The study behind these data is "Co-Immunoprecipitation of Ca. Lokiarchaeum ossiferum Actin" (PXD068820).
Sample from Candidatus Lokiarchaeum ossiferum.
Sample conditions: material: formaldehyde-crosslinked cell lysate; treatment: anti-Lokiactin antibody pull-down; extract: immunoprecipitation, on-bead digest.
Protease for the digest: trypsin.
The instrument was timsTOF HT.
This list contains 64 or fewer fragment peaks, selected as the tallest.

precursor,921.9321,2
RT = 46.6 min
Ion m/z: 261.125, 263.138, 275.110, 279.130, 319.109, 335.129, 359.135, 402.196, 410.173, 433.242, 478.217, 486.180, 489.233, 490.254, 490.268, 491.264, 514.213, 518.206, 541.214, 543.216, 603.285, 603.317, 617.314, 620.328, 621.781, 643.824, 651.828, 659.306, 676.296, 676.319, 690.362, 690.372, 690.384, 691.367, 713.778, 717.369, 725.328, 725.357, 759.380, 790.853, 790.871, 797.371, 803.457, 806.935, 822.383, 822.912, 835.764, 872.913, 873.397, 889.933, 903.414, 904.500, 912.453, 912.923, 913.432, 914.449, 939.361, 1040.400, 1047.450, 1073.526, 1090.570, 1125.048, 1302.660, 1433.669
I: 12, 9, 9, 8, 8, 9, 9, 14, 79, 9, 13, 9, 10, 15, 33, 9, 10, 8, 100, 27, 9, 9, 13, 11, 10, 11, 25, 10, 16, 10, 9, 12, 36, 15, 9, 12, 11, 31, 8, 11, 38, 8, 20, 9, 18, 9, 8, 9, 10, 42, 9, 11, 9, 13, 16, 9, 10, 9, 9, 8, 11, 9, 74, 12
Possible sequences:
* VYM(+15.99)MPDGETITVSVER	85%
* VYMM(+15.99)PDGETITVSVER	15%
The doubt is over which residue is modified.
Chemical formula: C78H127N19O28S2
Mass error: -2.3 ppm
Intensity explained: 50%
From protein: Actin, cytoplasmic 2 (NEF87_003313, A0ABY6HUK8)
Position in protein: 242-257
Taxon: Candidatus Lokiarchaeum
Neutral mass: 1841.850 Da
Order taken from the database: V1-Y2, P5-D6, G7-E8, T11-V12, S13-R16
Annotated peaks, assuming the first:
* 490.268 = y4
* 690.384 = y6
* 803.457 = y7
* 904.500 = y8
* 1090.570 = y10
* 1302.660 = y12
* 651.828 = y12(2+)
* 1433.669 = y13
* 790.871 = y14(2+)
* 263.138 = b2
* 410.173 = b3
* 541.214 = b4
* 939.361 = b8
* 1040.400 = b9
* 889.933 = p-CH4SO(2+)
* 912.923 = p-H2O(2+)
* 913.432 = p-NH3(2+)